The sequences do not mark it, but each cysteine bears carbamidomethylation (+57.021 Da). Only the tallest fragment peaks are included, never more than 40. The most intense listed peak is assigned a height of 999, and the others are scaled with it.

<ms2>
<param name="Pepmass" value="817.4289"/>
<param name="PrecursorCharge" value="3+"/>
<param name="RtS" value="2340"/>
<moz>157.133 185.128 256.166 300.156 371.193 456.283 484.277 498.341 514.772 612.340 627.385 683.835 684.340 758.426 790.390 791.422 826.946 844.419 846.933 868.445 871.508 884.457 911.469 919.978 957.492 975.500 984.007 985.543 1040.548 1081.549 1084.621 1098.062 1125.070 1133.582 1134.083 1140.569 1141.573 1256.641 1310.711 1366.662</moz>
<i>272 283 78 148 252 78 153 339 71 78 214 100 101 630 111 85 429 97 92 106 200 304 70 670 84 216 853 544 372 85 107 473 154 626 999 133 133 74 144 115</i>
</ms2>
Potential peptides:
1. ALADLQADARDPEVNLMEPLIR (prob. 0.99)
Molecular formula: C105H176N30O35S | Theoretical neutral mass: 2449.2635 Da | Precursor error: +0.6 ppm | Share of listed intensity explained: 95% | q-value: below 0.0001 | Protein's organism: Ferrimicrobium acidiphilum | Measured neutral mass: 2449.265 Da
Annotated peaks: {"y_20++ isotope": 1134.083, "y_17++": 984.007, "y_16++": 919.978, "y_6+": 758.426, "y_20++": 1133.582, "y_8+": 985.543, "y_19++": 1098.062, "y_14++": 826.946, "y_18++": 1040.548, "y_4+": 498.341, "y_15++": 884.457, "b_2+": 185.128, "a_2+": 157.133, "b_4+": 371.193, "y_17-NH3++": 975.500, "y_5+": 627.385, "y_7+": 871.508, "y_20-NH3++": 1125.070, "b_5+": 484.277, "LAD internal": 300.156, "y_11+": 1310.711, "b_11+ isotope": 1141.573, "b_11+": 1140.569, "b_13+": 1366.662, "b_15++": 790.390, "y_9+": 1084.621, "PEVNLM internal": 684.340, "b_13++": 683.835, "b_16++": 846.933, "y_13++": 791.422, "b_3+": 256.166, "b_6+": 612.340, "a_5+": 456.283, "y_16-NH3++": 911.469}

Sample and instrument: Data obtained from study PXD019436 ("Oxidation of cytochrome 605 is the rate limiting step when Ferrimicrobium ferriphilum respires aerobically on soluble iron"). The origin of the sample is Ferrimicrobium acidiphilum DSM 19497. Sample details: strain: DSM 19497; material: cells. Protease used: trypsin. The spectra come from Orbitrap Fusion, and fragmentation was by HCD.